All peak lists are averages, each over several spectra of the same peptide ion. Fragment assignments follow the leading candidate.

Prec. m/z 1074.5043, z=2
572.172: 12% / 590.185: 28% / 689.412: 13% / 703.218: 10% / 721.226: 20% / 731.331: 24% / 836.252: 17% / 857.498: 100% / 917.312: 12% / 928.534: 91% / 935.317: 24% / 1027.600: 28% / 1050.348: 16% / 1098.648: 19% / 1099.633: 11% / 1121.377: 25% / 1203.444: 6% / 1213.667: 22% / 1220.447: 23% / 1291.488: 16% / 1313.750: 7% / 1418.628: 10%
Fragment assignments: y8 = 857.498; y9 = 928.534; y10 = 1027.600; b5 = 590.185; b10 = 1121.377; b8 = 935.317; b11 = 1220.447; y12 = 1213.667; b6 = 721.226; y11 = 1098.648; b7 = 836.252; b12 = 1291.488; b9 = 1050.348; y6 = 689.412; b8-H2O = 917.312; b5-H2O = 572.172; y11 13C = 1099.633; b6-H2O = 703.218
Ranked matches:
1. EDDTEMDVDAVAPATQISIK (prob. 90%)
PTMs: none
Molecular formula: C89H146N22O37S
Backbone bonds with an ion: 9 of 19
Residues whose order the peaks leave open: E1-E5, P13-A14, T15-K20

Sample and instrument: This one is from Zea mays. Fragmentation technique: CID.